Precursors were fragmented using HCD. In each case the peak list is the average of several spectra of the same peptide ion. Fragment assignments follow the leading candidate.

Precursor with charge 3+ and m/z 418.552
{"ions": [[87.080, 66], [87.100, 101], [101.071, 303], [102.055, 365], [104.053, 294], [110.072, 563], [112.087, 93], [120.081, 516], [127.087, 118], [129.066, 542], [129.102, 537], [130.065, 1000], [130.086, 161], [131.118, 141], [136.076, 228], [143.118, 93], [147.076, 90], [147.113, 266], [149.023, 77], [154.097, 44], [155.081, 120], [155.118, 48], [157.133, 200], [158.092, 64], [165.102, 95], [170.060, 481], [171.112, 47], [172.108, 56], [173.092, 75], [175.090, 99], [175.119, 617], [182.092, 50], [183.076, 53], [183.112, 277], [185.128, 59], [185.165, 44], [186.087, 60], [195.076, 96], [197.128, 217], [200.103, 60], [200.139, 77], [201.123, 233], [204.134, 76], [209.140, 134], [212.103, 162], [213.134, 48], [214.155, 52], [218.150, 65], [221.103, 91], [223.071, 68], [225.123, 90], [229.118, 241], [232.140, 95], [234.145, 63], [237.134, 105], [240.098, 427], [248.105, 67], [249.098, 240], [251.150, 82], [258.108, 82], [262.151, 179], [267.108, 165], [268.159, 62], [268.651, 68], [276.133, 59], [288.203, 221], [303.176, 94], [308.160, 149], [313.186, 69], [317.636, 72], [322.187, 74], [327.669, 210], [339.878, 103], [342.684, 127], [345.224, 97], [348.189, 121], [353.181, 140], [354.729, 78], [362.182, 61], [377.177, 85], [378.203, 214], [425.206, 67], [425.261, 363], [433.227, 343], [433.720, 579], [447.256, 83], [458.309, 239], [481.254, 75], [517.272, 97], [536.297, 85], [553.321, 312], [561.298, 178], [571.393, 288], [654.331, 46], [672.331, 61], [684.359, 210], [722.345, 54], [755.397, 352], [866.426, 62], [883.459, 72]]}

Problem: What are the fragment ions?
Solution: 175.12 -> y1, 433.72 -> y7-NH3++, 110.07 -> imm. H, 240.10 -> b2-H2O, 102.06 -> a1, 425.26 -> y3, 755.40 -> y6, 553.32 -> y4, 101.07 -> imm. Q, 104.05 -> imm. M, 288.20 -> y2, 378.20 -> y6++, 684.36 -> y5, 353.18 -> b3-H2O, 342.68 -> y5++, 112.09 -> imm. R-NH3, 536.30 -> y4-NH3, 258.11 -> b2, 883.46 -> y7, 313.19 -> internal IQA, 268.65 -> y4-NH3++, 158.09 -> y1-NH3, 866.43 -> y7-NH3, 213.13 -> y3++

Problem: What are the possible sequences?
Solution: EQIQAMQHLR, probability 0.99